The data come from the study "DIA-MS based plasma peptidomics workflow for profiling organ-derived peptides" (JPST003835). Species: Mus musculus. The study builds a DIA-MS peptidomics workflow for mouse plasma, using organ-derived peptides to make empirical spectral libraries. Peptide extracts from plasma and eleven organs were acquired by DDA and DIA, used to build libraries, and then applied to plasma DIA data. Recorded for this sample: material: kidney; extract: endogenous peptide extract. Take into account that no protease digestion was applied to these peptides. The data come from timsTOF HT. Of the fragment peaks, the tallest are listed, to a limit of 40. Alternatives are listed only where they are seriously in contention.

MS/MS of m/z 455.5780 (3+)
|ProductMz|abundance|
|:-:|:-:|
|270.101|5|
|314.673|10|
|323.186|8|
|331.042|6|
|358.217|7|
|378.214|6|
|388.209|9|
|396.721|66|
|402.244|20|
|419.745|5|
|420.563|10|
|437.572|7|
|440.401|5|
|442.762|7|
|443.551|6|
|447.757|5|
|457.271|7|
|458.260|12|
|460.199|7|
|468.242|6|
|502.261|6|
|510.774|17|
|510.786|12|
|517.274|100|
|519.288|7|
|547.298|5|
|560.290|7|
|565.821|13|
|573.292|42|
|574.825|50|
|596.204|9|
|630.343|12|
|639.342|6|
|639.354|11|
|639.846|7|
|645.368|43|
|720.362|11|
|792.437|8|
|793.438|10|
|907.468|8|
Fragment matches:
402.24  y3 +RVQ
517.27  y4 +D
645.37  y5 +K
323.19  y5++
792.44  y6 +F
396.72  y6++
907.47  y7 +D
510.77  y8++ +L
574.83  y9++ +K
639.34  y10++ +E
458.26  b4
573.29  b5 +D
720.36  b6 +F
560.29  b9++ +KDR
314.67  y5-NH3++
388.21  y6-NH3++
502.26  y8-NH3++
565.82  y9-H2O++
630.34  y10-H2O++
547.30  int. FKDR
639.85  y10++ iso1
Peptide matches:
1) SEKLDFKDRVQ - confident
PTMs: none; Elemental formula: C59H97N17O20; Theoretical neutral mass: 1363.7096 Da; Share of listed intensity explained: 77%; Cleavages seen: 9 of 10; Protein match: Microtubule-associated protein tau (Mapt, P10637); Protein positions: 633-643; Neutral mass: 1363.712 Da; Order not shown by the fragments: V10-Q11